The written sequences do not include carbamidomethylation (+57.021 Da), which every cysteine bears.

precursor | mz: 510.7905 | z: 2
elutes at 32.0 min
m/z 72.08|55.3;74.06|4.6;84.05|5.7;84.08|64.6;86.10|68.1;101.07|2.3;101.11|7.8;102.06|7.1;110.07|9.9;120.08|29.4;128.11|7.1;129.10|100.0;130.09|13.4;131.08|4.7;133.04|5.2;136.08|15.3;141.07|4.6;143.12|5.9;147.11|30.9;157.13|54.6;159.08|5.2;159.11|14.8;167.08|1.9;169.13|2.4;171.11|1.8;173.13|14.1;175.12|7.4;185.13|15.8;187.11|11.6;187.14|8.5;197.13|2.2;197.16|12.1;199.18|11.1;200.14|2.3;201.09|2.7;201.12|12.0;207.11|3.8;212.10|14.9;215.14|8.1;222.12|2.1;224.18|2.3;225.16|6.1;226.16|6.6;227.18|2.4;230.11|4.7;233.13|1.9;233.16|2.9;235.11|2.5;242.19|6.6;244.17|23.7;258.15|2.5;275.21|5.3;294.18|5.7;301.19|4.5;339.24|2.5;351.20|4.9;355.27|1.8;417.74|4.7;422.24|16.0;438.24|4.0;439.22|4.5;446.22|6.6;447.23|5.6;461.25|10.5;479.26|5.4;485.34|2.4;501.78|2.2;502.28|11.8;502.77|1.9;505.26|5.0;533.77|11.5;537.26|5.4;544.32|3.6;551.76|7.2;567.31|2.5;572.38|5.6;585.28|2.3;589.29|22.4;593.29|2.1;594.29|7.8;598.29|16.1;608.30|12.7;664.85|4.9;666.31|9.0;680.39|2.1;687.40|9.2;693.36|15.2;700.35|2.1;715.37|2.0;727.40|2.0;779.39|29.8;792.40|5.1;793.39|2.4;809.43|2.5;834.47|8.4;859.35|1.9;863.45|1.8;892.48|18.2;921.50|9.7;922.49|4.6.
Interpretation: KLIEDAGFK 0.99
Modified residues: none
Monoisotopic mass: 1019.5651 Da
Error: +1.3 ppm
Bonds covered: 8 of 8
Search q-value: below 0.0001
Source protein: Trehalose-6-phosphate synthase (100120006, A0A7M7IZH9)
Location: 661-669
Annotated peaks: y1-H2O+ = 129.10; L/I immonium = 86.10; K-NH3 immonium = 84.08; y1+ = 147.11; y7+ = 779.39; F immonium = 120.08; y8+ = 892.48; y4+ = 422.24; y1-NH3+ = 130.09; precursor-NH3++ = 502.28; y6+ = 666.31; a1+ = 101.11; E immonium = 102.06; b2+ = 242.19; b2-NH3+ = 225.16; y2+ = 294.18; E-H2O immonium = 84.05; y5+ = 537.26; y3+ = 351.20; b2-H2O+ = 224.18; b7+ = 727.40; b3+ = 355.27
Probably mixed in: VSFDSPIKK [z=2] - b2+ = 187.11; y2+ = 275.21; y4+ = 485.34; y5+ = 572.38; y6+ = 687.40; y7+ = 834.47; y8+ = 921.50

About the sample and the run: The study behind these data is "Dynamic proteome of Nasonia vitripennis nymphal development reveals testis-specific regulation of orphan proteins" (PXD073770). Sample: Nasonia vitripennis. Protease: trypsin. Data were collected on Q Exactive HF.